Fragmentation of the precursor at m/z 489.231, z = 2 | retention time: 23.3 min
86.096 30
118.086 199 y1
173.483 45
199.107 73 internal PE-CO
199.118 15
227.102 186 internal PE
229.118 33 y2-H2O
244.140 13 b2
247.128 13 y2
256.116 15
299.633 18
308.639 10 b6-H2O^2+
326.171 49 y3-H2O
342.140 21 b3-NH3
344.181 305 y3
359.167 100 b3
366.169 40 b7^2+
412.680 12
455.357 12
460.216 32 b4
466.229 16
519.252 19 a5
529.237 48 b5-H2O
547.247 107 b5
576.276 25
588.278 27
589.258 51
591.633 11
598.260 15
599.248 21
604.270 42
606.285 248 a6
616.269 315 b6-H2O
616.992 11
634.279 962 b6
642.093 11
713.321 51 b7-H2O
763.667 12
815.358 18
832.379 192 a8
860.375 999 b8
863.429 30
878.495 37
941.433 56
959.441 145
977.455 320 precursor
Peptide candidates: {"RSDTSSPEV": "99%"}
Calculated mass: 976.4462 Da | Matched intensity: 87% | Bond coverage: 7 of 8 | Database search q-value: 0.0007 | Protein's organism: Homo sapiens | Precursor neutral mass: 976.447 Da | Order not fixed by the main ion series: R1-S2

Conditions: The biological source of the sample is Homo sapiens. The sample: run type: fraction series; strain: SK-N-MC expressing HLA-A*02:01; material: cells; health: Ewing sarcoma; treatment: untreated; extract: HLA class I peptides (bb7.2 immunoprecipitation); fraction: 8. Digestion: none; peptides measured without protease treatment. Tandem mass spectra were obtained on Orbitrap Fusion.